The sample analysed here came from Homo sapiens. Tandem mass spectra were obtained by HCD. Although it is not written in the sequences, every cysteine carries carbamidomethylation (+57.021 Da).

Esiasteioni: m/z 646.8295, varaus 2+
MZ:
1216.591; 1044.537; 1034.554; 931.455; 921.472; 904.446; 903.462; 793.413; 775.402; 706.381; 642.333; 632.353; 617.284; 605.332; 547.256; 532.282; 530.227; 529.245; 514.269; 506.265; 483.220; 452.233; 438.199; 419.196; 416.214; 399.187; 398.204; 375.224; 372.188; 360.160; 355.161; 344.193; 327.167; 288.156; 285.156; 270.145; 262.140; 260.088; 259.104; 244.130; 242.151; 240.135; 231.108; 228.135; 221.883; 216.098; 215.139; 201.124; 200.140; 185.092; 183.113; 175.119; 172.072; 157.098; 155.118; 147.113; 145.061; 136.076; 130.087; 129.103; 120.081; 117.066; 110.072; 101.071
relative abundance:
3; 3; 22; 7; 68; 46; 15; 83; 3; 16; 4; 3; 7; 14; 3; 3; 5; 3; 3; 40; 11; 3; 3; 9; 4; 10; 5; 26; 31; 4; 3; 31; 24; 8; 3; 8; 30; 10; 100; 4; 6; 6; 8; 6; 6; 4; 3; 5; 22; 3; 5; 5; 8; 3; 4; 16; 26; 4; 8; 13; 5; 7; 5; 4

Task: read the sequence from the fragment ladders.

The 2+ precursor ion, m/z 646.8295, has neutral mass 1291.644 Da.

y-ion ladder, read starting at the C-terminus, from H2O plus a proton (19.018):
y1 147.113: +128.095 = K
y2 262.140: +115.027 = D
y3 375.224: +113.084 = L/I
y4 506.265: +131.041 = M
y5 605.332: +99.067 = V
y6 706.381: +101.049 = T
y7 793.413: +87.032 = S
y8 921.472: +128.059 = Q
y9 1034.554: +113.082 = L/I
Going from the last y ion to the whole peptide (MH+): 258.10 = possibly E + E

The b-ion series, read from the N-terminus, with a start of 1.007 (one proton):
b2 145.061: +144.054 = perhaps G + S (order unknown)
b3 259.104: +114.043 = N
b4 372.188: +113.084 = L/I

That gives <144.054>NLQSTVMLDK; these steps do not settle the rest. I and L are not distinguished.

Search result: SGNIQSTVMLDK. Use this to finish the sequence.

- SG: calculated 144.053, observed 144.054
Whole peptide: calculated 1291.644 Da, measured 1291.644.

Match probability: 99%
Fragment ions: y_1+ +K = 147.11 | y_2+ +D = 262.14 | y_3+ +L = 375.22 | y_4+ +M = 506.27 | y_5+ +V = 605.33 | y_6+ +T = 706.38 | y_7+ +S = 793.41 | y_8+ +Q = 921.47 | y_9+ +I = 1034.55 | b_2+ +SG = 145.06 | b_3+ +N = 259.10 | b_4+ +I = 372.19 | y_1-H2O+ = 129.10 | y_1-NH3+ = 130.09 | y_2-H2O+ = 244.13 | y_7-H2O+ = 775.40 | y_8-H2O+ = 903.46 | y_8-NH3+ = 904.45 | y_8-H2O++ = 452.23 | b_4-NH3+ = 355.16 | b_5-NH3+ = 483.22 | a_2+ = 117.07 | a_3+ = 231.11 | a_4+ = 344.19 | int(GN) = 172.07 | int(TV-H2O) = 183.11 | int(NI-CO) = 200.14 | int(TV) = 201.12 | int(QS) = 216.10 | int(NI) = 228.14 | int(IQ) = 242.15 | int(STV-H2O) = 270.15 | int(GNI) = 285.16 | int(STV) = 288.16 | int(MLD) = 360.16 | int(QSTV) = 416.21 | int(STVM) = 419.20 | immonium Q = 101.07